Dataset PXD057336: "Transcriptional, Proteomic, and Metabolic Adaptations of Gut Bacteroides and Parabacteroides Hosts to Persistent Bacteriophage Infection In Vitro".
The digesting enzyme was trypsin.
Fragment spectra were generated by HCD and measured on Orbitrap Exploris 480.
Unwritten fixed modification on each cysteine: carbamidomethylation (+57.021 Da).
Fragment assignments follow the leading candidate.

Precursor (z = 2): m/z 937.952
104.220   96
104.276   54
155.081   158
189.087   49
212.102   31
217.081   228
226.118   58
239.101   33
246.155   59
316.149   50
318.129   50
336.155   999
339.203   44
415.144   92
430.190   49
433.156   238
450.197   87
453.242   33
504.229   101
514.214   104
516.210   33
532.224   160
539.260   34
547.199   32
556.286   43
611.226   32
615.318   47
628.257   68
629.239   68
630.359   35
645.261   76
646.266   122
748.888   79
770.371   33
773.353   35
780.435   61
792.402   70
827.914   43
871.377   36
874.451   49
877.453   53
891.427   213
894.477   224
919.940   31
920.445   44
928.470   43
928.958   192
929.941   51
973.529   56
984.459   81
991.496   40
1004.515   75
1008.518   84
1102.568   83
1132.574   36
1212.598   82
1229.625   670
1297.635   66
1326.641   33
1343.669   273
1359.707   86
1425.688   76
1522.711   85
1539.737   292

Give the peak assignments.
239.10: y2 +GY, 336.16: y3 +P, 450.20: y4 +N, 891.43: y8, 1004.52: y9 +I, 1132.57: y10 +Q, 1229.63: y11 +P, 615.32: y11²⁺, 1343.67: y12 +N, 217.08: b2 +SE, 318.13: b3 +T, 433.16: b4 +D, 532.22: b5 +V, 646.27: b6 +N, 871.38: b8 +PQ, 984.46: b9 +I, 1297.64: b12 +KGQ, 1425.69: b13 +Q, 1539.74: b14 +N, 770.37: b14²⁺, 1212.60: y11-NH3, 1326.64: y12-NH3, 415.14: b4-H2O, 514.21: b5-H2O, 628.26: b6-H2O, 629.24: b6-NH3, 1522.71: b14-NH3, 189.09: a2, 504.23: a5, 155.08: int PG, 212.10: int NP, 226.12: int PQ, 316.15: int TDV, 339.20: int PQI, 430.19: int TDVN, 453.24: int NPQI

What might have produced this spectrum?
SETDVNPQIKGQQNPGY
Chance of being right: 0.99
Lower-ranked matches: none
Likely interfering peptide: GYASHEKETLEGVVEAR [z=2] - 246.16: y2, 630.36: y6, 645.26: b6, 773.35: b7, 973.53: y9, 1102.57: y10, 1359.71: y12